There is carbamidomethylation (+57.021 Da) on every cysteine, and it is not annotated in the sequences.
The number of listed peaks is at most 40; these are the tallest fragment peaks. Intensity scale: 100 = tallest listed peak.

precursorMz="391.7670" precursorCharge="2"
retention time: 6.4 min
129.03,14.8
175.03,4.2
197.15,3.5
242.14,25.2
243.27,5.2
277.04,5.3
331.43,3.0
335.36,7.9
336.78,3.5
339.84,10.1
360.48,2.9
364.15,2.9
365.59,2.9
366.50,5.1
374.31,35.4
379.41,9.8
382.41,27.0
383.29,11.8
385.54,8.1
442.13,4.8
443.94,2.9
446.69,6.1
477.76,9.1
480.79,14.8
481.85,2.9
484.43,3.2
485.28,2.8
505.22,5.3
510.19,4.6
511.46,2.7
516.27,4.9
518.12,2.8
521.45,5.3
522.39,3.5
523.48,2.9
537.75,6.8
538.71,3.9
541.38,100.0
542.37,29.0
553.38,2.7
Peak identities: y(1) at 175.03; b(2) at 242.14; y(3) at 385.54; y(4) at 484.43; y(5) at 541.38; y(5) M+1 at 542.37
Top candidate: KLGVPIR - fairly confident
PTMs: none; Elemental formula: C36H67N11O8; Precursor error: +2.6 ppm; Intensity explained: 41%; Cleavages seen: 4 of 6; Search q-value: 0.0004; Neutral mass: 781.519 Da; Residues the ladder does not order: K1-L2, P5-I6

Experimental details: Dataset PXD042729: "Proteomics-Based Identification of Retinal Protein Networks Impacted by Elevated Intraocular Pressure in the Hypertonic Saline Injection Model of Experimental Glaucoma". The sample under study is from Rattus norvegicus. The sample: strain: Brown Norway; material: retina; health: ocular hypertension; treatment: hypertonic saline episcleral vein injection; time: 3 weeks after ocular hypertension. The peptides result from digestion with trypsin. Run on LTQ Orbitrap Velos. Expect fragment mass errors of up to 0.5 m/z.